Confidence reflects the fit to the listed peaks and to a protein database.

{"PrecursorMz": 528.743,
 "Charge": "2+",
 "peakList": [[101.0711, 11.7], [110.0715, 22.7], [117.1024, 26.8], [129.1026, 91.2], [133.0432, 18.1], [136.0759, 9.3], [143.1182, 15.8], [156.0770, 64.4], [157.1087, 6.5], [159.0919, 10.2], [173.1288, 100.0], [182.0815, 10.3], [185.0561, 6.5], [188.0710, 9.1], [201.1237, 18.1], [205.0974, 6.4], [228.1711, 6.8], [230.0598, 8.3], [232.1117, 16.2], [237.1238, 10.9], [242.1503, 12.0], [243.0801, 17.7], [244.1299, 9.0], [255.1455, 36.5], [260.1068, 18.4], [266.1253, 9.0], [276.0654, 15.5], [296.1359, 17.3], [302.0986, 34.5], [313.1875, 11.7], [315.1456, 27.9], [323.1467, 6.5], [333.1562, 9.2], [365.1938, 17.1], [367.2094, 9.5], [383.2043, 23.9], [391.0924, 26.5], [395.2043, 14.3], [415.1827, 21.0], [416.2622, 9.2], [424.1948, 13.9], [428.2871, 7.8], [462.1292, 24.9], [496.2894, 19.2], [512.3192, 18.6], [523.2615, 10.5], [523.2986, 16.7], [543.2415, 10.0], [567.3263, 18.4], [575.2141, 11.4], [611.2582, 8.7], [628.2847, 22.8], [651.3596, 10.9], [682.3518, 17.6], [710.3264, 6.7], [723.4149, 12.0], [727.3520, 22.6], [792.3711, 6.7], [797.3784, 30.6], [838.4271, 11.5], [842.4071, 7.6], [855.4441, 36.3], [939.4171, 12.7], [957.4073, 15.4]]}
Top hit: VC[+57.0215]DDAIQVH - confident, 99%
Mods: carbamidomethylation on C2; Chemical formula: C43H69N13O16S; Calculated monoisotopic mass: 1055.4706 Da; Matched intensity: 38%; Protein match: Very long-chain specific acyl-CoA dehydrogenase, mitochondrial (acdh-12, Q19057); Residues: 397-405; Taxon: Caenorhabditis elegans; Observed mass: 1055.471 Da; Residues the ladder does not order: none
What each peak is:
imm(Q)	101.07
imm(H)	110.07
imm(C(cam))	133.04
y1	156.08
a2	232.11
y2	255.15
b2	260.11
DDA internal	302.10
AIQ internal	313.19
y3-18	365.19
y3	383.20
C[+57.0215]DD internal	391.09
DDAI internal	415.18
C[+57.0215]DDA internal	462.13
y4	496.29
y5	567.33
y6	682.35
y7	797.38
y8	957.41

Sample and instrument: The biological source of the sample is Caenorhabditis elegans. The sample: strain: syp-4::ha(ie29); gfp::cosa-1(meIs8); genotype: HA-tagged SYP-4, GFP-tagged COSA-1; material: meiotic nuclei from germline; time: young adult (48 hours after L1); medium: peptone-enriched nematode growth medium with E. coli OP50; treatment: bait: anti-HA antibody (SYP-4::HA); extract: anti-HA immunoprecipitation, in-gel digestion. The digestion used chymotrypsin.